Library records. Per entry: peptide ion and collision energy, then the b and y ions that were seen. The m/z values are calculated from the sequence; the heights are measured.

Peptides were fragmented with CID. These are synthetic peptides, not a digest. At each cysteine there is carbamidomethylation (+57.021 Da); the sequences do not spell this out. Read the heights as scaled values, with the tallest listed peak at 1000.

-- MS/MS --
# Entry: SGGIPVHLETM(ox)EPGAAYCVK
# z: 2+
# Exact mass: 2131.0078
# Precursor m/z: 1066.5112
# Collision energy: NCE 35
          mz       Height   assignment
======================================
     406.212           74           y3
     511.287           29           b6
     569.275          118           y4
     621.778           15      y11(2+)
     640.312          103           y5
     648.346          147           b7
     711.349           29           y6
     742.842           15      y13(2+)
     746.859           15      b15(2+)
     761.430          162           b8
     768.371           44           y7
     782.377           44      b16(2+)
     811.371          235      y14(2+)
     863.909           29      b17(2+)
     865.424          603           y8
     890.473          162           b9
     909.432         1000      y16(2+)
     943.924           74      b18(2+)
     991.521           59          b10
     993.458           88      b19(2+)
     994.466          235           y9
    1022.995           29      y19(2+)
    1138.556           74          b11
    1141.502           59          y10
    1242.549          177          y11
    1267.599          368          b12
    1371.592          221          y12
    1421.673           59          b14
    1484.676          162          y13
    1492.710           59          b15
    1563.747           59          b16
    1621.735          103          y14
    1726.811           44          b17
    1817.856           29          y16

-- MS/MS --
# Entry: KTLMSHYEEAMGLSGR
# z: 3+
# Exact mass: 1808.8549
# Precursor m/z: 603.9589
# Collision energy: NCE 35
          mz       Height   assignment
======================================
     175.119           30           y1
     232.140           30           y2
     245.143           10       y5(2+)
     310.663           20       y6(2+)
     319.172          110           y3
     343.234           20           b3
     349.686           20       b6(2+)
     431.218           50       b7(2+)
     432.257          130           y4
     474.274           50           b4
     475.224           30       y9(2+)
     489.278          640           y5
     495.739          110       b8(2+)
     556.756          100      y10(2+)
     560.261          280       b9(2+)
     561.307          150           b5
     595.779          390      b10(2+)
     620.318          360           y6
     625.285           80      y11(2+)
     661.299          460      b11(2+)
     668.801           90      y12(2+)
     689.810          200      b12(2+)
     691.356          260           y7
     698.365          120           b6
     734.321          100      y13(2+)
     746.352          150      b13(2+)
     789.868           60      b14(2+)
     790.863          210      y14(2+)
     818.379           60      b15(2+)
     820.398          210           y8
     841.387         1000      y15(2+)
     861.429           30           b7
     949.441          130           y9
     990.471           20           b8
    1112.504           50          y10
    1190.551           20          b10

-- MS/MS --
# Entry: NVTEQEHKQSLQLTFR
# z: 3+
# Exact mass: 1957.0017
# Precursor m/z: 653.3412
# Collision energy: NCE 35
          mz       Height   assignment
======================================
     214.119           30           b2
     423.235           30           y3
     536.319           40           y4
     547.765           30       b9(2+)
     560.827           30       y9(2+)
     591.281           20      b10(2+)
     629.357           40      y10(2+)
     647.823           80      b11(2+)
     664.378           70           y5
     693.878           20      y11(2+)
     711.852           20      b12(2+)
     757.907           50      y12(2+)
     768.394           20      b13(2+)
     777.462           30           y6
     822.429          110      y13(2+)
     838.369           10           b7
     864.494          100           y7
     872.952         1000      y14(2+)
     922.487           10      y15(2+)
     992.552           20           y8

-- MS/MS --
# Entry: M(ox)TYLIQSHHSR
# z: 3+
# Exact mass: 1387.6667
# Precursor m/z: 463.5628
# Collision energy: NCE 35
          mz       Height   assignment
======================================
     249.090          188           b2
     376.183          125       y6(2+)
     399.210          125           y3
     412.154          125           b3
     432.725          750       y7(2+)
     489.267          688       y8(2+)
     570.799         1000       y9(2+)
     621.323          312      y10(2+)

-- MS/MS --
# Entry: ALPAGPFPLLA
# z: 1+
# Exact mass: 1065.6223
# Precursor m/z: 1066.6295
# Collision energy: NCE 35
          mz       Height   assignment
======================================
     413.276           60           y4
     654.361          120           b7
     657.397           70           y6
     714.419          190           y7
     751.414           10           b8
     864.498          190           b9
     882.508         1000           y9
     977.582          400          b10